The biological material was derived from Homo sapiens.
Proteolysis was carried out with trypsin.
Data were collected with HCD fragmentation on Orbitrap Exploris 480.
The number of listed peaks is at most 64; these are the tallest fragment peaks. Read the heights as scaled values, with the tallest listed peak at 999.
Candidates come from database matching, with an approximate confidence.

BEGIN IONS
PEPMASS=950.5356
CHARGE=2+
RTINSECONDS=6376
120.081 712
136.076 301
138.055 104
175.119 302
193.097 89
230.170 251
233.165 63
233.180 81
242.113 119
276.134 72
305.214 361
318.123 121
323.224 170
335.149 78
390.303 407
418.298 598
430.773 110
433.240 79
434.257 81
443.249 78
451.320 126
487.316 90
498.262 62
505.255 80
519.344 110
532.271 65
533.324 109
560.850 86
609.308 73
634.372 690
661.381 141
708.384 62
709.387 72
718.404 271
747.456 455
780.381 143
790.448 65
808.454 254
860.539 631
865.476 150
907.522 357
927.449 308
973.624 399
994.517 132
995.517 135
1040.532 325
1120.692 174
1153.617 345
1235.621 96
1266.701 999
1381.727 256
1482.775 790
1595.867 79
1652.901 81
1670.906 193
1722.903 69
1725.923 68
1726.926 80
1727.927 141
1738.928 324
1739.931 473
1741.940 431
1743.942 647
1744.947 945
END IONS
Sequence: [TMTpro]-ITDIIIFFQAVC[Carbamidomethyl]R (secure)
Molecular formula: C82[13C]7H143N19[15N]2O22S
Theoretical neutral mass: 1899.0613 Da
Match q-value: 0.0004
Protein match: Myosin-10 (MYH10, P35580)
Species: Homo sapiens
Observed mass: 1899.057 Da
Order not shown by the fragments: F8-Q9, A10-V11
Ions assigned:
Imm-F: 120.08
y1: 175.12
internal FQ: 276.13
cleaved tag: 305.21
y2-NH3: 318.12
y2: 335.15
a1: 390.30
b1: 418.30
internal TDII: 443.25
y4: 505.26
b2: 519.34
b3: 634.37
b4: 747.46
y6: 780.38
b5: 860.54
y7: 927.45
b6: 973.62
y8: 1040.53
b7: 1120.69
y9: 1153.62
y10: 1266.70
y11: 1381.73
y12: 1482.78